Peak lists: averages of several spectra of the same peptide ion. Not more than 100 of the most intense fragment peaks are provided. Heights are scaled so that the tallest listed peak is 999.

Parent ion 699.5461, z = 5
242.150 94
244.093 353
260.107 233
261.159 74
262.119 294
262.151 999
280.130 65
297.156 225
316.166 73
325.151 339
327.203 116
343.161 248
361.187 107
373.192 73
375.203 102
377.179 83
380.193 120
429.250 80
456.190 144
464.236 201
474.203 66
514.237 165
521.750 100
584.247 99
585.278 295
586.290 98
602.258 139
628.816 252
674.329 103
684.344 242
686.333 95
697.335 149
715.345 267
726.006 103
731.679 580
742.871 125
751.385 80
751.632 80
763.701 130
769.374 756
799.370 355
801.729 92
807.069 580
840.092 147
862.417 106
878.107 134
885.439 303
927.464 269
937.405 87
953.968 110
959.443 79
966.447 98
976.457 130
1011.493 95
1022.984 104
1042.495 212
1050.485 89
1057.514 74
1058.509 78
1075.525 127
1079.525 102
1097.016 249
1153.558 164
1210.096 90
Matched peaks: internal-QL 242.150 | b2 244.093 | internal-MQ 260.107 | internal-LF 261.159 | internal-FN 262.119 | y2 262.151 | b3-H2O 325.151 | internal-NVL 327.203 | b3 343.161 | internal-FNV 361.187 | internal-MQL 373.192 | internal-LFN 375.203 | y3 377.179 | b4-H2O 456.190 | y8(2+) 464.236 | b4 474.203 | y4 514.237 | y9(2+) 521.750 | b5-H2O 584.247 | y5 585.278 | y5 iso1 586.290 | b5 602.258 | y11(2+) 628.816 | y18(3+) 674.329 | y6 684.344 | y12(2+) 686.333 | b6-H2O 697.335 | b6 715.345 | y20(3+) 731.679 | y13(2+) 742.871 | y21(3+) 769.374 | y7 799.370 | y22(3+) 807.069 | y23(3+) 840.092 | b7 862.417 | y24(3+) 878.107 | y16(2+) 885.439 | y8 927.464 | y17(2+) 953.968 | b8 976.457 | y9 1042.495 | b9-H2O 1057.514 | b9-NH3 1058.509 | b9 1075.525 | y20(2+) 1097.016 | y21(2+) 1153.558 | y22(2+) 1210.096
Rank 1: ENVMQLFNVLLGDNHGLDIDTLDKDVAHDSR
Match probability: 99%
Not ruled out: -
PTMs: none; Formula: C149H237N43O52S; Calculated monoisotopic mass: 3492.6943 Da; Share of listed intensity explained: 86%; Bond coverage: 24 of 30; Protein match: Glycine dehydrogenase (decarboxylating) (gcvP, P33195); Order not shown by the fragments: E1-N2, G12-D13, G16-D18, T21-L22, S30-R31

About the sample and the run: Sample source (organism): Escherichia coli. Fragmentation technique: HCD.